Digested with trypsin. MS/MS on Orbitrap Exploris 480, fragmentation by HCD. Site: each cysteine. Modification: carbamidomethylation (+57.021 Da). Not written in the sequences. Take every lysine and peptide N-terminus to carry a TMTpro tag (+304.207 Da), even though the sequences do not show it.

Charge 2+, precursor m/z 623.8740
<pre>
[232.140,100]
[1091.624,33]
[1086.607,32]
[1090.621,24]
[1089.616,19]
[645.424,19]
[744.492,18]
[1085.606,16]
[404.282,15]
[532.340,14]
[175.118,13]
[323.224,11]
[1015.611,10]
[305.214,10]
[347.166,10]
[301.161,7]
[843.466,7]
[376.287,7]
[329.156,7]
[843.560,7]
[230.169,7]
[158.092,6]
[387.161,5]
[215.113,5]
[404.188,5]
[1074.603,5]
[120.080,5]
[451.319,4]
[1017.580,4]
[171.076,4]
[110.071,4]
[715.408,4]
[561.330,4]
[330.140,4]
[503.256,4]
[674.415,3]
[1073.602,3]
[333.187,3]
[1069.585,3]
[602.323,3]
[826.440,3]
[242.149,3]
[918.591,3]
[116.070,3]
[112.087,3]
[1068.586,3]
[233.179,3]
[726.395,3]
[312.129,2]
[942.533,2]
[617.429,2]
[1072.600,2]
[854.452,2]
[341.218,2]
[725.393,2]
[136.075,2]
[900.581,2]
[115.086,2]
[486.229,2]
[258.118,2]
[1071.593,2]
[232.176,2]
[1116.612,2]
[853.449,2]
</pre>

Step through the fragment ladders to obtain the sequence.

Given a precursor m/z of 623.8740 and a charge of 2+, the neutral mass equals 1245.733 Da.

The y ions, taken from the C-terminus, build up from water plus a proton (19.018):
y1 175.118: +156.100 = R
y2 232.140: +57.022 = G
y3 347.166: +115.026 = D
y4 404.188: +57.022 = G
y5 503.256: +99.068 = V
y6 602.323: +99.067 = V
y7 715.408: +113.085 = L/I
y8 843.466: +128.058 = Q
Gap between the last y ion and the whole peptide (MH+): 403.27 = V with the terminal +304.21

Stepping through the b ions from the N-terminus, beginning from a proton (1.007):
b1 404.282: +403.275 = V with the terminal +304.21
b2 532.340: +128.058 = Q
b3 645.424: +113.084 = L/I
b4 744.492: +99.068 = V
b5 843.560: +99.068 = V
b6 900.581: +57.021 = G
b7 1015.611: +115.030 = D
Between the last b ion and the whole peptide (MH+ - H2O): 213.12 = a gap consistent with G + R, or N + V

Peptide matched to the spectrum: VQLVVGDGR, computed mass 1245.737 Da. The steps do not tell L from I, so the letters chosen there are not shown by the ladders.

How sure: 99%
Peak annotations: 175.118 -> y1, 232.140 -> y2, 347.166 -> y3, 404.188 -> y4, 503.256 -> y5, 602.323 -> y6, 715.408 -> y7, 843.466 -> y8, 404.282 -> b1, 532.340 -> b2, 645.424 -> b3, 744.492 -> b4, 843.560 -> b5, 900.581 -> b6, 1015.611 -> b7, 158.092 -> y1-NH3, 215.113 -> y2-NH3, 329.156 -> y3-H2O, 330.140 -> y3-NH3, 387.161 -> y4-NH3, 486.229 -> y5-NH3, 826.440 -> y8-NH3, 376.287 -> a1, 617.429 -> a3, 242.149 -> internal-QL, 341.218 -> internal-QLV, 112.087 -> imm. R-NH3, 305.214 -> cleaved tag